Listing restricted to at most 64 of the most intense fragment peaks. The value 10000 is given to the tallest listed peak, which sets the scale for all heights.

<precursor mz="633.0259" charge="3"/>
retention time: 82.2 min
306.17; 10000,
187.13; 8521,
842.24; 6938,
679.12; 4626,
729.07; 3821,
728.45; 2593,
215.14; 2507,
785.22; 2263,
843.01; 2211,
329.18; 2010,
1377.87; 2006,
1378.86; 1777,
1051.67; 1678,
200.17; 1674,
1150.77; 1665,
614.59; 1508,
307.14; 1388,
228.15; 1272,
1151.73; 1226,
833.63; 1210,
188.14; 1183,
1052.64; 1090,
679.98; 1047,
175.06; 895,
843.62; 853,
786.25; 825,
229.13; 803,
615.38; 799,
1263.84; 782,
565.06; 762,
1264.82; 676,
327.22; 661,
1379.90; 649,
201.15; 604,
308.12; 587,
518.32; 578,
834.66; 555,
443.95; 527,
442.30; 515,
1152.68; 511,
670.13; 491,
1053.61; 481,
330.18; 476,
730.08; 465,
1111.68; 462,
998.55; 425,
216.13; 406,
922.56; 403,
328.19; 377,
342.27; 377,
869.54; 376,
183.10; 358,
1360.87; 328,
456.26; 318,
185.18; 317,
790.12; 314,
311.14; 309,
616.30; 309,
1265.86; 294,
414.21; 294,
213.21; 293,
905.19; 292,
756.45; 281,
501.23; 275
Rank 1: TLNLVEVLELVRPDMR
How sure: 0.99
Mods: none; Mass error: +3.0 ppm; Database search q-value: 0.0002; Organism: Trypanosoma brucei; Precursor neutral mass: 1896.056 Da; Order not fixed by the main ion series: T1-L2, L8-E9, L10-R12, P13-D14
Explained peaks: 175.06 (y1); 187.13 (a2); 215.14 (b2); 306.17 (y2); 311.14 (b3-18); 329.18 (b3); 442.30 (b4); 443.95 (y7(2+)); 501.23 (y4-17); 518.32 (y4); 565.06 (y9(2+)); 614.59 (y10(2+)); 679.12 (y11(2+)); 728.45 (y12(2+)); 756.45 (y6-17); 785.22 (y13(2+)); 842.24 (y14(2+)); 869.54 (y7-17); 998.55 (y8-17)

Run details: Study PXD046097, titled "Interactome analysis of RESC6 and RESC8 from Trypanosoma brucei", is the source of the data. The biological source of the sample is Trypanosoma brucei. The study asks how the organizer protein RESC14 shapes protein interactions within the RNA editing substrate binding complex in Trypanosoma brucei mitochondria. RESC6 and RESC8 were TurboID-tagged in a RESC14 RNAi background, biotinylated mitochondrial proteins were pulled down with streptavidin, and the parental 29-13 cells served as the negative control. Conditions of this sample: strain: procyclic form 29-13; material: mitochondrial extract; extract: streptavidin pulldown of biotinylated proteins; genotype: RESC6-TurboID, RESC14 RNAi. Peptides were produced with trypsin as the protease. Acquisition: HCD on Orbitrap Fusion Lumos. The fragment scans are low resolution (about ±0.5 m/z).